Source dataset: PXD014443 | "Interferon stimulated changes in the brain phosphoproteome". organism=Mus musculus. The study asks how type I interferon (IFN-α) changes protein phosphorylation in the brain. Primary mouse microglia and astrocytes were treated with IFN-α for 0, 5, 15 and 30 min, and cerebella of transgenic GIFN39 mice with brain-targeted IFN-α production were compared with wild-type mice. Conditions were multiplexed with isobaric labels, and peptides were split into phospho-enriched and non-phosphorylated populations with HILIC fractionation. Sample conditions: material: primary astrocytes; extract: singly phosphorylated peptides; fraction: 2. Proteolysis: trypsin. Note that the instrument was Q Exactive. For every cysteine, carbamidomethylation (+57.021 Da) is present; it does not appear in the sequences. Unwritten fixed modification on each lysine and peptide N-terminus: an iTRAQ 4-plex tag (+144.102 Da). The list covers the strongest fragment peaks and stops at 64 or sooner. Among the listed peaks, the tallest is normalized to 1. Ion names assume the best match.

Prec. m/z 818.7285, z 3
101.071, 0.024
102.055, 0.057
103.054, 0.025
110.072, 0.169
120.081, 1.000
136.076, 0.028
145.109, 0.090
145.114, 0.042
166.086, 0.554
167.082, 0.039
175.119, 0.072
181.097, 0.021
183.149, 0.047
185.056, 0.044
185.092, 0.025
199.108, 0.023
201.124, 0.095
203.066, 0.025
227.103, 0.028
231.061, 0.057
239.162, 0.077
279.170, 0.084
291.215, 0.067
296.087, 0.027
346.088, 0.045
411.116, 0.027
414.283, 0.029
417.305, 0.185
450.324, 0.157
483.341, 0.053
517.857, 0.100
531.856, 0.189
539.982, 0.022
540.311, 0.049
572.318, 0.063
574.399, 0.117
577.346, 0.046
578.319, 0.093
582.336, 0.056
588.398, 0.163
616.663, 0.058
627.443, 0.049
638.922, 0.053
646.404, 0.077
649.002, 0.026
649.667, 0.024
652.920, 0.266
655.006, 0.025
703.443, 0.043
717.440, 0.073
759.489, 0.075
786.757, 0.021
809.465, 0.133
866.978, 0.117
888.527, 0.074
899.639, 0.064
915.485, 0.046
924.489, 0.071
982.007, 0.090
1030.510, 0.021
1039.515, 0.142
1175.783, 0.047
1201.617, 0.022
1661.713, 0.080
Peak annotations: {"y1": 166.09, "y2": 279.17, "b1": 417.31, "b3": 627.44, "b4": 899.64, "b4^2": 450.32, "b5^2": 531.86, "b6": 1175.78, "b6^2": 588.40, "b7^2": 652.92, "b8^2": 717.44, "b10-H3PO4^2": 809.47, "b11-H3PO4^2": 866.98, "b12-H3PO4^2": 924.49, "b13-H3PO4^2": 982.01, "b14-H3PO4^2": 1039.52, "internal-DD-CO": 203.07, "internal-DD": 231.06, "internal-DDD": 346.09, "internal-PIK": 483.34, "internal-PIKY": 646.40, "internal-PIKYL": 759.49, "internal-PIKYLE": 888.53, "Imm-E": 102.06, "Imm-F": 120.08, "Imm-Y": 136.08, "intact tag": 145.11}
Best candidate: KPIKYLEES[Phospho]DDDDDLF
Probability: 0.99
Modified residues: phosphorylation on S9 | Calculated monoisotopic mass: 2453.1616 Da | Precursor error: +0.8 ppm | Matched intensity: 68% | Bonds covered: 9 of 15 | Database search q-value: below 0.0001 | Protein match: DNA topoisomerase 2-alpha (Top2a, Q01320) | Position in protein: 1513-1528 | Taxon: Mus musculus